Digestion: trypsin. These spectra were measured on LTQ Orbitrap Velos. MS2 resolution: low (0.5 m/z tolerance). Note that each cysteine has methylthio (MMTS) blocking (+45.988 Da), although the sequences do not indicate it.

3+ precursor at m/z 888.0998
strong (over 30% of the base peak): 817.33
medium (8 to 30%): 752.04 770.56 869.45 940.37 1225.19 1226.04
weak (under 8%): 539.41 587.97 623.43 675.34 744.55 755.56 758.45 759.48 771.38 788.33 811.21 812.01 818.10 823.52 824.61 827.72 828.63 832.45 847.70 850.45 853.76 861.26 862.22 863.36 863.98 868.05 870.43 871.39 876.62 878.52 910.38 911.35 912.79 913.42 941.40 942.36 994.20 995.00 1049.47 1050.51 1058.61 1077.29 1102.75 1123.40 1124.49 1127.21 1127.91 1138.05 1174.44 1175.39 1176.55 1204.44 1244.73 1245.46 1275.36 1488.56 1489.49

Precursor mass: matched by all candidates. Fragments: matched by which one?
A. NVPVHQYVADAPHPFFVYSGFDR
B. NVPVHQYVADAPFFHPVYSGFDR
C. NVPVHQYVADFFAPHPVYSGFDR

The answer is NVPVHQYVADFFAPHPVYSGFDR, option C.

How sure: 99%
Ion assignments:
* 940.37 = y8
* 1174.44 = y10
* 1245.46 = y11
* 623.43 = y11^2
* 770.56 = y13^2
* 827.72 = y14^2
* 1058.61 = y18^2
* 1127.21 = y19^2
* 752.04 = y19^3
* 1225.19 = y21^2
* 817.33 = y21^3
* 1123.40 = b10
* 1488.56 = b13
* 910.38 = b16^2
* 1244.73 = b22^2
* 941.40 = y8 isotope
* 1124.49 = b10 isotope
* 1175.39 = y10 isotope
* 1489.49 = b13 isotope